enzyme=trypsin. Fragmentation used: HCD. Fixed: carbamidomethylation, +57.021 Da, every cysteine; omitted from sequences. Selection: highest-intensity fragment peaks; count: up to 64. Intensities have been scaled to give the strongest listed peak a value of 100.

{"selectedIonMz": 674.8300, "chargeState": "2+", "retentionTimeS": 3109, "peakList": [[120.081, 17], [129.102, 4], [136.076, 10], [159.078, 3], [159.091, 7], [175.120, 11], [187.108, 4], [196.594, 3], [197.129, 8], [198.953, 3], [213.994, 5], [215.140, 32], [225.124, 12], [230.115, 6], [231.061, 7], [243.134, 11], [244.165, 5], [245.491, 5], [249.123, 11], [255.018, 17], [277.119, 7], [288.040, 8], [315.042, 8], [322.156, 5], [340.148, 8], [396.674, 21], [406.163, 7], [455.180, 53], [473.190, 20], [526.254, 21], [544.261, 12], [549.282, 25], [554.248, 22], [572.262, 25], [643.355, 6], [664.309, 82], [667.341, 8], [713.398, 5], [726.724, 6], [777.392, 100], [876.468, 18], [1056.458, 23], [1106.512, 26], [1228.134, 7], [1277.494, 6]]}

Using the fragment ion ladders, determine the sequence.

Precursor record: m/z 674.8300 | charge 2+ | neutral mass 1347.645 Da.

y series, read from the C-terminus, beginning at water plus a proton (19.018):
y1 175.120: +156.102 = R
y2 322.156: +147.036 = M(+15.99)
y4 549.282: +227.126 = possibly A + R, or L/I + N, or Q + V
y5 664.309: +115.027 = D
y6 777.392: +113.083 = L/I
y7 876.468: +99.076 = V
y9 1106.512: +230.044 = possibly D + D
Between the last y ion and the whole peptide (MH+): 242.14 = possibly E + L/I, or K + N

The b-ion series, read from the N-terminus, with a start of 1.007 (one proton):
b2 243.134: +242.127 = possibly E + L/I, or K + N
b4 473.190: +230.056 = possibly D + D
b5 572.262: +99.072 = V

Putting the steps together: (242.127 Da)(230.056 Da)VLD(227.126 Da)M(+15.99)R. This is not a full sequence. Read L as L or I.

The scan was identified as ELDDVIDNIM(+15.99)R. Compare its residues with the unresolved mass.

242.127 = EL (calculated 242.127)
230.056 = DD (calculated 230.054)
227.126 = NI (calculated 227.127)
Its calculated mass is 1347.634 Da, and the precursor gives 1347.645.

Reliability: 99%
Peaks accounted for:
y1 175.120
y2 322.156
y4 549.282
y5 664.309
y6 777.392
y7 876.468
y9 1106.512
b2 243.134
b4 473.190
b5 572.262
y6-CH4SO 713.398
b2-H2O 225.124
b3-H2O 340.148
b4-H2O 455.180
b5-H2O 554.248
b6-H2O 667.341
a2 215.140
a5 544.261
int(DD) 231.061